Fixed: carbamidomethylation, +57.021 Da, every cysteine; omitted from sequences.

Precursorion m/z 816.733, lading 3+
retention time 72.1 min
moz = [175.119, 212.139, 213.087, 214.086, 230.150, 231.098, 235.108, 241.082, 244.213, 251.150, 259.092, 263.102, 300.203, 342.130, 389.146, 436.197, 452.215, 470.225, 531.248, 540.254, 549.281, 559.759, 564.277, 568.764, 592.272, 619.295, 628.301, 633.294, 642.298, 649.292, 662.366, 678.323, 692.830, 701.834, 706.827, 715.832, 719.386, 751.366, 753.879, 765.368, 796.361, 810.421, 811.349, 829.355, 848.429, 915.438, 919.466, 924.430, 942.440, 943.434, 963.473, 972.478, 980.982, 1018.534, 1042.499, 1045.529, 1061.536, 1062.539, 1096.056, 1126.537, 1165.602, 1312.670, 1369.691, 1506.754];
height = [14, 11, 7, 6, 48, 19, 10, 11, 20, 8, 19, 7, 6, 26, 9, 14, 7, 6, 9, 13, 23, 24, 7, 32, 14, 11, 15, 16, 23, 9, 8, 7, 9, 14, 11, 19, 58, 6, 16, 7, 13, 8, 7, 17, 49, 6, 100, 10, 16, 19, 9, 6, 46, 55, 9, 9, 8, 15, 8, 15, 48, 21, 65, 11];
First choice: EETKPEDIHGFFVAEGILTCR
Match probability: 0.99
Chemical formula: C108H166N28O35S
Calculated monoisotopic mass: 2447.1791 Da
Intensity explained: 78%
Protein match: Pyruvate, phosphate dikinase (PPDK, P37213)
Location: 428-448
Species: Entamoeba histolytica
Stretches of unproven order: T3-K4, P5-D7, T19-C20
Matched peaks:
m/z 175.119: y1
m/z 212.139: int TK-H2O
m/z 230.150: int TK
m/z 231.098: a2
m/z 241.082: b2-H2O
m/z 251.150: int IH
m/z 259.092: b2
m/z 342.130: b3-H2O
m/z 436.197: y3
m/z 470.225: b4-H2O
m/z 531.248: b9-H2O^2+
m/z 540.254: b9^2+
m/z 549.281: y4
m/z 559.759: b10-H2O^2+
m/z 568.764: b10^2+
m/z 592.272: int PEDIH
m/z 633.294: b11-H2O^2+
m/z 642.298: b11^2+
m/z 649.292: int PEDIHG
m/z 662.366: y5
m/z 706.827: b12-H2O^2+
m/z 715.832: b12^2+
m/z 719.386: y6
m/z 753.879: y13^2+
m/z 765.368: b13^2+
m/z 810.421: y14^2+
m/z 811.349: b7-H2O
m/z 829.355: b7
m/z 848.429: y7
m/z 919.466: y8
m/z 924.430: b8-H2O
m/z 942.440: b8
m/z 980.982: y17^2+
m/z 1018.534: y9
m/z 1165.602: y10
m/z 1312.670: y11
m/z 1369.691: y12
m/z 1506.754: y13

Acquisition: Taxon: Entamoeba histolytica HM-1:IMSS. Experimental condition: strain: HM-1:IMSS; material: trophozoites; genotype: empty vector (pEhEx-HA mock); treatment: DSP crosslinking; medium: BIS medium; extract: anti-HA co-immunoprecipitation eluate. The enzyme used for digestion was trypsin. The experiment used Orbitrap Fusion Lumos as its mass spectrometer.